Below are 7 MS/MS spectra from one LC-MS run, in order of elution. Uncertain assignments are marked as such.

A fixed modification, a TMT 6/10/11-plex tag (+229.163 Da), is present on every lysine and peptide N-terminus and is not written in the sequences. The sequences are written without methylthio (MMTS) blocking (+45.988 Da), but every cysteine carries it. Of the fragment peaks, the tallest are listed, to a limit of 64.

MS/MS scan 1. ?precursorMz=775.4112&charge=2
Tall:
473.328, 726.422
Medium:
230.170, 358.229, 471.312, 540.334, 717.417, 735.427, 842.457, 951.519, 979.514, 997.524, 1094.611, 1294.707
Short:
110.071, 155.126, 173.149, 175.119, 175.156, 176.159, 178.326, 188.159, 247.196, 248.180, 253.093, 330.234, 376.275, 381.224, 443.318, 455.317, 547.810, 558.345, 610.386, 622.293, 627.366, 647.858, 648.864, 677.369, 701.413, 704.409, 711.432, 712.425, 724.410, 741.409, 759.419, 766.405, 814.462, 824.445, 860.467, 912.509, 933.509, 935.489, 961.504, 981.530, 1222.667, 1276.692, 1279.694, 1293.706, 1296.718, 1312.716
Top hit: QLS(+79.97)SNTHPK (more likely than not, 70%); else QLSS(+79.97)NTHPK (less likely, 20%); else QLSSNT(+79.97)HPK (less likely, 5%)
These differ only in where the modification sits.
Species: Mus musculus
Peak labels, taking the likeliest candidate:
* 110.071 = imm H
* 230.170 = whole tag
* 330.234 = a1
* 358.229 = b1
* 376.275 = y1
* 443.318 = a2
* 455.317 = y2-H2O
* 471.312 = b2
* 473.328 = y2
* 540.334 = b3-H3PO4
* 547.810 = y8-H3PO4++
* 610.386 = y3
* 627.366 = b4-H3PO4
* 711.432 = y4
* 726.422 = precursor-H3PO4++
* 741.409 = b5-H3PO4
* 766.405 = precursor-H2O++
* 842.457 = b6-H3PO4
* 912.509 = y6
* 979.514 = b7-H3PO4
* 981.530 = y7-H3PO4
* 1094.611 = y8-H3PO4

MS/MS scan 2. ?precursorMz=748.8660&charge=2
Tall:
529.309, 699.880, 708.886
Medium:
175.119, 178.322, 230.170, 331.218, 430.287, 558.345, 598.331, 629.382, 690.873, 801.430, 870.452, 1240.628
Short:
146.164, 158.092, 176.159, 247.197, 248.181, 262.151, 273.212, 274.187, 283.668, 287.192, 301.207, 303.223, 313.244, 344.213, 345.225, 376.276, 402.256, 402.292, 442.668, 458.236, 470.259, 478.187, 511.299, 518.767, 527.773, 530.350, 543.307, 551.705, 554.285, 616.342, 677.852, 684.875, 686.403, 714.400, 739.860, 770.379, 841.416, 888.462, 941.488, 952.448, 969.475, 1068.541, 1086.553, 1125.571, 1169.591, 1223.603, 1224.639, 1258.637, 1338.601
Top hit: TVQAGDS(+79.97)PSAVR (highly likely, 85%); else TVQAGDSPS(+79.97)AVR (less likely, 10%)
These differ only in where the modification sits.
Molecular formula: C56[13C]4H103N17[15N]O24P | Calculated monoisotopic mass: 1495.7235 Da | Species: Mus musculus | Order not fixed by the main ion series: P8-S9
Peak labels, taking the likeliest candidate:
* 158.092 = y1-NH3
* 175.119 = y1
* 230.170 = whole tag
* 274.187 = y2
* 303.223 = a1
* 331.218 = b1
* 345.225 = y3
* 402.292 = a2
* 430.287 = b2
* 511.299 = y5-H2O
* 529.309 = y5
* 530.350 = a3
* 558.345 = b3
* 598.331 = y6-H3PO4
* 629.382 = b4
* 686.403 = b5
* 699.880 = precursor-H3PO4++
* 739.860 = precursor-H2O++
* 770.379 = y8-H3PO4
* 801.430 = b6
* 841.416 = y9-H3PO4
* 870.452 = b7-H3PO4
* 969.475 = y10-H3PO4
* 1068.541 = y11-H3PO4
* 1125.571 = b10-H3PO4
* 1224.639 = b11-H3PO4

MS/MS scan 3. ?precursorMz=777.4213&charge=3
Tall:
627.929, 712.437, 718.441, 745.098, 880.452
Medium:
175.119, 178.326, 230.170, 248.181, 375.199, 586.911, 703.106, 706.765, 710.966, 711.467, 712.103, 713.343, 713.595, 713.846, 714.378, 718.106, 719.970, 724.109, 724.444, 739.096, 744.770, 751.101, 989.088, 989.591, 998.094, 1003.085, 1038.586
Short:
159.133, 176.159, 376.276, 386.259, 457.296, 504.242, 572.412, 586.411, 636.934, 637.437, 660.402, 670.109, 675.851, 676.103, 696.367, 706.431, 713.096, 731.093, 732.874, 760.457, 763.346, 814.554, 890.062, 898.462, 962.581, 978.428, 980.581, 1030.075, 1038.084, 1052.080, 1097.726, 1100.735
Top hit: GVAKKT(+79.97)PS(+79.97)PIEAER (almost certain, 99%)
Molecular formula: C88[13C]12H173N22[15N]3O33P2 | Calculated monoisotopic mass: 2329.2416 Da | Species: Mus musculus | Order not fixed by the main ion series: G1-V2, P7-S8, P9-I10, A12-E13
Peak labels:
* 175.119 = y1
* 230.170 = whole tag
* 375.199 = y3
* 386.259 = b2
* 457.296 = b3
* 504.242 = y4
* 586.411 = b5++
* 627.929 = b6-H3PO4++
* 696.367 = y6-H2O
* 714.378 = y6
* 814.554 = b4
* 880.452 = y8-H3PO4
* 978.428 = y8

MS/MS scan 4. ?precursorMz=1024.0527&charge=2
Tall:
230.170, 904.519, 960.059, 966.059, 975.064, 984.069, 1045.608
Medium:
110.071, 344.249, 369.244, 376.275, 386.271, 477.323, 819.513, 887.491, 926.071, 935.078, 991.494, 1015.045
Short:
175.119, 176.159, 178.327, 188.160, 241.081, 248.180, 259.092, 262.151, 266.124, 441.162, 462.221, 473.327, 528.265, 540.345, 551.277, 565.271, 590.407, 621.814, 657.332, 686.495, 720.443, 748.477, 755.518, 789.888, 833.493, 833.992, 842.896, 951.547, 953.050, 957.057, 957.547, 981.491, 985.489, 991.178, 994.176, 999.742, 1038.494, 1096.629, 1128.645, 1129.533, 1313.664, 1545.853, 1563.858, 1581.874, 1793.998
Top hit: RPGPPST(+79.97)PEASAITK (highly likely, 95%)
Molecular formula: C81[13C]8H150N21[15N]2O29P | Calculated monoisotopic mass: 2046.0917 Da | Species: Mus musculus | Order not fixed by the main ion series: P2-G3, S6-T7, P8-E9, S11-A12
Peak labels:
* 230.170 = whole tag
* 376.275 = y1
* 386.271 = b1
* 477.323 = y2
* 540.345 = b3
* 590.407 = y3
* 657.332 = y10++
* 748.477 = y5
* 819.513 = y6
* 904.519 = b7-H3PO4
* 975.064 = precursor-H3PO4++
* 1015.045 = precursor-H2O++
* 1045.608 = y8
* 1128.645 = y9-H3PO4
* 1313.664 = y10
* 1563.858 = y14-H3PO4

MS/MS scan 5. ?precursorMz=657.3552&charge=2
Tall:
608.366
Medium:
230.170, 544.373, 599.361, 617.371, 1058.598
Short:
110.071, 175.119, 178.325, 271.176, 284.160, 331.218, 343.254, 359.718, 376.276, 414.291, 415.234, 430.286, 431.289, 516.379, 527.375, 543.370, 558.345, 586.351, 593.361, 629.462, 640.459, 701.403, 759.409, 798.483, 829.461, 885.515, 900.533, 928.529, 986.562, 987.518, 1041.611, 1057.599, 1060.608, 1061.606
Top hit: TSTLS(+79.97)QVLR (more likely than not, 70%); else TST(+79.97)LSQVLR (less likely, 20%); else TS(+79.97)TLSQVLR (less likely, 10%)
These differ only in where the modification sits.
Species: Mus musculus
Peak labels, taking the likeliest candidate:
* 175.119 = y1
* 230.170 = whole tag
* 271.176 = y2-NH3
* 331.218 = b1
* 608.366 = precursor-H3PO4++
* 701.403 = b5-H3PO4
* 798.483 = y7-H3PO4
* 829.461 = b6-H3PO4
* 885.515 = y8-H3PO4
* 928.529 = b7-H3PO4
* 1041.611 = b8-H3PO4

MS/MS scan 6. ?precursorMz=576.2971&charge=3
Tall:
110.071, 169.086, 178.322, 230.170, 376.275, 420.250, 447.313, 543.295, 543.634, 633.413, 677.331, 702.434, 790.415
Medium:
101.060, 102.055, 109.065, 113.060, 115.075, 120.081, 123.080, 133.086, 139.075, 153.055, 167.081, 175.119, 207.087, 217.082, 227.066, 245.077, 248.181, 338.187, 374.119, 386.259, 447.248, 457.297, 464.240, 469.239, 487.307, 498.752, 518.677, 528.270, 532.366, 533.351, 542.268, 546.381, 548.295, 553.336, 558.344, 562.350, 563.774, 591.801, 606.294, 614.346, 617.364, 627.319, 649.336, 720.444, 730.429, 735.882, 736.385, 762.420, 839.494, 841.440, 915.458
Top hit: GLCGAIHS(+79.97)SVAK (almost certain, 98%)
Molecular formula: C65[13C]8H126N17[15N]2O22PS2 | Calculated monoisotopic mass: 1725.8713 Da | Species: Mus musculus | Order not fixed by the main ion series: G1-G4
Peak labels:
* 110.071 = imm H
* 230.170 = whole tag
* 376.275 = y1
* 420.250 = y6-H3PO4++
* 447.313 = y2
* 464.240 = b7++
* 469.239 = y6++
* 498.752 = b8-H3PO4++
* 542.268 = b9-H3PO4++
* 543.634 = precursor-H3PO4+++
* 546.381 = y3
* 591.801 = b10-H3PO4++
* 606.294 = b4
* 627.319 = b11-H3PO4++
* 633.413 = y4
* 649.336 = a5
* 677.331 = b5
* 702.434 = y5-H3PO4
* 762.420 = a6
* 790.415 = b6
* 839.494 = y6-H3PO4

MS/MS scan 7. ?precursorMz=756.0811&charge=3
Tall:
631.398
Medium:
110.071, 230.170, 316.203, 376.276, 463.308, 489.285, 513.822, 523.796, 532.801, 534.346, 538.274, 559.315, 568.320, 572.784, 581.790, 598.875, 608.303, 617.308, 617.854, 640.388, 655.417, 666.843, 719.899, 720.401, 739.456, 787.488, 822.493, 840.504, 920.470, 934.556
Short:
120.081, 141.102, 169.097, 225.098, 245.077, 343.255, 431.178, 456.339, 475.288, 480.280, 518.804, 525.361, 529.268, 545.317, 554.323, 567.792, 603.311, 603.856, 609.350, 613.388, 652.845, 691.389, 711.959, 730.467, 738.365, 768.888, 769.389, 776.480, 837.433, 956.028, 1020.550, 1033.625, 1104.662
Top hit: ILS(+79.97)DVTHSAVFGVPASK (almost certain, 99%)
Molecular formula: C94[13C]8H167N22[15N]2O31P | Calculated monoisotopic mass: 2265.2176 Da | Species: Mus musculus | Order not fixed by the main ion series: S3-D4, T6-H7
Peak labels:
* 110.071 = imm H
* 120.081 = imm F
* 141.102 = internal PA-CO
* 169.097 = internal PA
* 225.098 = internal HS
* 230.170 = whole tag
* 316.203 = y4++
* 343.255 = b1
* 376.276 = y1
* 456.339 = b2
* 463.308 = y2
* 489.285 = b7-H3PO4++
* 525.361 = b3-H3PO4
* 529.268 = b7-H2O++
* 532.801 = b8-H3PO4++
* 534.346 = y3
* 538.274 = b7++
* 568.320 = b9-H3PO4++
* 572.784 = b8-H2O++
* 581.790 = b8++
* 608.303 = b9-H2O++
* 613.388 = y4-H2O
* 617.308 = b9++
* 617.854 = b10-H3PO4++
* 631.398 = y4
* 640.388 = b4-H3PO4
* 666.843 = b10++
* 691.389 = b11-H3PO4++
* 719.899 = b12-H3PO4++
* 720.401 = b12-H3PO4++ iso1
* 730.467 = y5
* 738.365 = b4
* 739.456 = b5-H3PO4
* 768.888 = b12++
* 769.389 = b12++ iso1
* 787.488 = y6
* 837.433 = b5
* 840.504 = b6-H3PO4
* 920.470 = b6-H2O
* 934.556 = y7
* 1033.625 = y8
* 1104.662 = y9

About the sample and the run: Species sampled: Mus musculus. Sample conditions: strain: C57BL/6J; material: quadriceps muscle; extract: TiO2 phosphopeptide enrichment (acetyl-lysine flow-through); sex: male; mixed groups: young, aged, aged + Corylin, pooled reference. Enzymatic digestion was performed using trypsin. Note that the instrument was Orbitrap Fusion Lumos.